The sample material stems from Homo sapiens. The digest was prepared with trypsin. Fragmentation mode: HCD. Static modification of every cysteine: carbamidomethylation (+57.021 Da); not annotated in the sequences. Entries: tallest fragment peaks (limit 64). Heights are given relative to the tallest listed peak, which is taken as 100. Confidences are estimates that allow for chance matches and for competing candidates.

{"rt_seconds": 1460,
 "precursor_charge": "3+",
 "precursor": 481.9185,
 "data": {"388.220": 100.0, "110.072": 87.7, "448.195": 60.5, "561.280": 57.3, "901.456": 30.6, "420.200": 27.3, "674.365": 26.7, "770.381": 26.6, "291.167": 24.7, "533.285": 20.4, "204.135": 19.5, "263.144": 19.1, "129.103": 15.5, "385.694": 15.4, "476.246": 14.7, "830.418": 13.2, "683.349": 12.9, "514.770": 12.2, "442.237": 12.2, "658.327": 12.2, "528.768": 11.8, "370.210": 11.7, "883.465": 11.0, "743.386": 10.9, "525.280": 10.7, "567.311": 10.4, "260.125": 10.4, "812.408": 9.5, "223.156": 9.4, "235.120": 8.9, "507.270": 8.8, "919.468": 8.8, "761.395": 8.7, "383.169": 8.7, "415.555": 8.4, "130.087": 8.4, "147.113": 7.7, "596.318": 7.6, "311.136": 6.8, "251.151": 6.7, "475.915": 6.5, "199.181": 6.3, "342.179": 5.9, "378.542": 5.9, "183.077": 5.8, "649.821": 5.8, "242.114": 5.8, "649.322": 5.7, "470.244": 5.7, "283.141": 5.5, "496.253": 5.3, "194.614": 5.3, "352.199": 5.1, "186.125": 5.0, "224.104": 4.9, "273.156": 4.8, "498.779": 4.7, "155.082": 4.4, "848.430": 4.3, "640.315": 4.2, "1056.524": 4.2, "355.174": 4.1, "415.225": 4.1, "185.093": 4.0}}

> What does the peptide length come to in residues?
Residues: 14.

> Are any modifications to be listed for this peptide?
Yes. To be listed: cyclisation to pyroglutamate on the N-terminus.

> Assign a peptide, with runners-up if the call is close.
(pyro)-QAQHILSSAHPSGK
How sure: near certain, 99%

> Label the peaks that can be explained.
imm H = 110.072, y1-H2O = 129.103, y1-NH3 = 130.087, y1 = 147.113, a2 = 155.082, b2 = 183.077, PS internal = 185.093, y2-H2O = 186.125, y4++ = 194.614, y2 = 204.135, HI-CO internal = 223.156, PSG-H2O internal = 224.104, HP internal = 235.120, PSG internal = 242.114, HI internal = 251.151, y5++ = 263.144, y3-H2O = 273.156, a3 = 283.141, y3 = 291.167, b3 = 311.136, y7++ = 342.179, y4-H2O = 370.210, y11+++ = 378.542, SSAH internal = 383.169, y8++ = 385.694, y4 = 388.220, a4 = 420.200, y9++ = 442.237, b4 = 448.195, precursor-H2O+++ = 475.915, precursor-NH3+++ = 476.246, y10++ = 498.779, y5-H2O = 507.270, y5 = 525.280, b10++ = 528.768, a5 = 533.285, b5 = 561.280, y11++ = 567.311, y6 = 596.318, b13-H2O++ = 640.315, b13++ = 649.322, b13++ 13C = 649.821, b6 = 674.365, y7 = 683.349, b7-H2O = 743.386, b7 = 761.395, y8 = 770.381, b8-H2O = 830.418, b8 = 848.430, y9 = 883.465, b9-H2O = 901.456, b9 = 919.468, b10 = 1056.524